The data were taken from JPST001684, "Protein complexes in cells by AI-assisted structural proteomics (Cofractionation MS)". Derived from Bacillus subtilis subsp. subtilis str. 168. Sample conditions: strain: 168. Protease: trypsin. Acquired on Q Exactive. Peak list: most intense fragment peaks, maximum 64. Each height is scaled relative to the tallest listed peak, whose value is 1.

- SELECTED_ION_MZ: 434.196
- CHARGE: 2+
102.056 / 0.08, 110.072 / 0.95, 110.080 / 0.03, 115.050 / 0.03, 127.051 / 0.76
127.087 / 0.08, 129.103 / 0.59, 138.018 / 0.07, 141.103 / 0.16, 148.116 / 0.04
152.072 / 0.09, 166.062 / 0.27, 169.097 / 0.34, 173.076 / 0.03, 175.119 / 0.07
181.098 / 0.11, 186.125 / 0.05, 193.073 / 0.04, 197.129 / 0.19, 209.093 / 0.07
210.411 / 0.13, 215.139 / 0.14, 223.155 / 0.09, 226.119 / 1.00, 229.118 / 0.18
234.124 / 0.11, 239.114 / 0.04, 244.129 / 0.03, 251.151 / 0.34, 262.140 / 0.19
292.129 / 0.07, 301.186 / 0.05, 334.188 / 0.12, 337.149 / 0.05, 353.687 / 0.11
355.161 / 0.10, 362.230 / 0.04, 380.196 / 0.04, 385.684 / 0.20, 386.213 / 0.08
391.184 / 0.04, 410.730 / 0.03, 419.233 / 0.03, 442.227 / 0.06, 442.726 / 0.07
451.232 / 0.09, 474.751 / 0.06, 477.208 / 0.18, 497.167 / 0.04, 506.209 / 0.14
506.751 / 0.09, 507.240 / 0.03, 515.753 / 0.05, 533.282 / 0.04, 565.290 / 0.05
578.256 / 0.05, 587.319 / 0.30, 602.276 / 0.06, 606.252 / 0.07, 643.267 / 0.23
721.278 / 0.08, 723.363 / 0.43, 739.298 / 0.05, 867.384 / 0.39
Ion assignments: 262.140 y(2) +DK, 391.184 y(3) +E, 506.209 y(4) +D, 643.267 y(5) +H, 477.208 b(4), 606.252 b(5) +E, 721.278 b(6) +D, 129.103 y(1)-H2O, 244.129 y(2)-H2O, 197.129 a(2), 334.188 a(3), 578.256 a(5), 867.384 prec, 102.056 imm(E), 110.072 imm(H)
Best candidate: (-17.03)-QLHDEDK [99%]
Chemical formula: C36H54N10O15
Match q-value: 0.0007
Protein match: TPR repeat-containing protein YpiA (ypiA, P54389)
Residues: 30-36
Species: Bacillus subtilis
Order not fixed by the main ion series: Q1-L2